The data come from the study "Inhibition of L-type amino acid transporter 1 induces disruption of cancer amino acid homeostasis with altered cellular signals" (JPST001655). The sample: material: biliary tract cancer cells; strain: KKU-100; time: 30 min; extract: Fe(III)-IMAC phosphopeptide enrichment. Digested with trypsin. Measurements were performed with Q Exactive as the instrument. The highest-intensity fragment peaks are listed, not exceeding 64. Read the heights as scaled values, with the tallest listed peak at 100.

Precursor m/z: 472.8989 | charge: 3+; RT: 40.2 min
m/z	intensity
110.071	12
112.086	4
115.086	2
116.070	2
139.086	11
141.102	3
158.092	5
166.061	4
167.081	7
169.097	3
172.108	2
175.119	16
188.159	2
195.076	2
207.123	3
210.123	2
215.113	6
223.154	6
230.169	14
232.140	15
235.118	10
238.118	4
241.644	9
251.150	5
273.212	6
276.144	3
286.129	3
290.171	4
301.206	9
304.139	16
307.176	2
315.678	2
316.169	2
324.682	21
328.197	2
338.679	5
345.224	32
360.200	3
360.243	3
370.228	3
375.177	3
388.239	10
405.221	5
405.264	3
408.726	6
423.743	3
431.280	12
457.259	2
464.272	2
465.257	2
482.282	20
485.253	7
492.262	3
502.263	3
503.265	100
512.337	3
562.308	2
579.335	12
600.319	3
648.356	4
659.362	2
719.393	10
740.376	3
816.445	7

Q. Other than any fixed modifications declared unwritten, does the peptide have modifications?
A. Yes; a TMT 6/10/11-plex tag on the N-terminus and phosphorylation on S6.

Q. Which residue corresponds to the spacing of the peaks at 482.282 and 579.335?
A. Peak-to-peak difference 97.053; matches proline (P), residue mass 97.053.

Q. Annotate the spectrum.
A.
mz,ion
175.119,y1
232.140,y2
345.224,y3
482.282,y4
241.644,y4^2+
579.335,y5
290.171,y5^2+
301.206,b1
388.239,b2
503.265,b3
600.319,b4
158.092,y1-NH3
215.113,y2-NH3
328.197,y3-NH3
464.272,y4-H2O
465.257,y4-NH3
562.308,y5-NH3
648.356,y6-H3PO4
324.682,y6-H3PO4^2+
719.393,y7-H3PO4
360.200,y7-H3PO4^2+
816.445,y8-H3PO4
408.726,y8-H3PO4^2+
370.228,b2-H2O
485.253,b3-H2O
740.376,b6-H3PO4
273.212,a1
360.243,a2
141.102,internal PA-CO
169.097,internal PA
207.123,internal PH-CO
223.154,internal HI-CO
235.118,internal PH
251.150,internal HI
405.221,internal PHIG
110.071,immonium H
112.086,immonium R-NH3
230.169,tag ion

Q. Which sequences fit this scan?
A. [TMT6plex]-ASDPAS[Phospho]PHIGR
Match probability: 0.99

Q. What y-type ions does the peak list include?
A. y1, y2, y3, y4 and y5.

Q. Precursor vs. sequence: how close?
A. Calculated m/z 472.8993 implies an error of -0.9 ppm.

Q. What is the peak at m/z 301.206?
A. The ion at m/z 301.206 is b1, corresponding to the first residue (A), charge 1+.

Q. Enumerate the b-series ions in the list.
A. b1, b2, b3 and b4.